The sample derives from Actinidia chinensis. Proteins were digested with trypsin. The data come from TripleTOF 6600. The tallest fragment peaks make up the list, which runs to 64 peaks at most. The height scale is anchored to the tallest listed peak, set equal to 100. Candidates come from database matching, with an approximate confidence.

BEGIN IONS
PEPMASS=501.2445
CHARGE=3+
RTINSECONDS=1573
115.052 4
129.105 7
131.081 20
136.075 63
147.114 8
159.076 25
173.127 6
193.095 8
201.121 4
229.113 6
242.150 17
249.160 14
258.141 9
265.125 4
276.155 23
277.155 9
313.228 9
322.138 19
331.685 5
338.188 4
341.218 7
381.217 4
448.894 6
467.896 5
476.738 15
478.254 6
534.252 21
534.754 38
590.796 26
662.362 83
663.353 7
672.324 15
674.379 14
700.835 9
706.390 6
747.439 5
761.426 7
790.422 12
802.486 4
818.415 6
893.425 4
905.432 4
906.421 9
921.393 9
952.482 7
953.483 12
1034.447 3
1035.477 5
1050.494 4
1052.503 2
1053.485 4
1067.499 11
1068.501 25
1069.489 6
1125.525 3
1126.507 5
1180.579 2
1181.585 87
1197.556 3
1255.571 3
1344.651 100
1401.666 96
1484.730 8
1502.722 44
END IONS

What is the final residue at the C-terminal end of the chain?
It is lysine (K).

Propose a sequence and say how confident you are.
TGYIDYDRLEEK, probability 0.99

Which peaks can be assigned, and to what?
147.11 (y1+); 276.16 (y2+); 674.38 (y5+); 952.48 (y7+); 476.74 (y7++); 1067.50 (y8+); 534.25 (y8++); 1180.58 (y9+); 590.80 (y9++); 672.32 (y10++); 700.84 (y11++); 159.08 (b2+); 322.14 (b3+); 258.14 (y2-H2O+); 131.08 (a2+); 136.08 (Y immonium)

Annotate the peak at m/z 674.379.
The ion observed at m/z 674.379 is y5+. It represents the last 5 residues (RLEEK), charge 1+.

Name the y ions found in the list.
y1, y2, y5, y7, y8, y9, y10 and y11.

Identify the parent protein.
Serine hydroxymethyltransferase (CEY00_Acc00145, A0A2R6S042), residues 165 to 176 (other genes whose proteins hold it: 1).

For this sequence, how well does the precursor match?
Theoretical m/z 501.2438; mass error +1.4 ppm.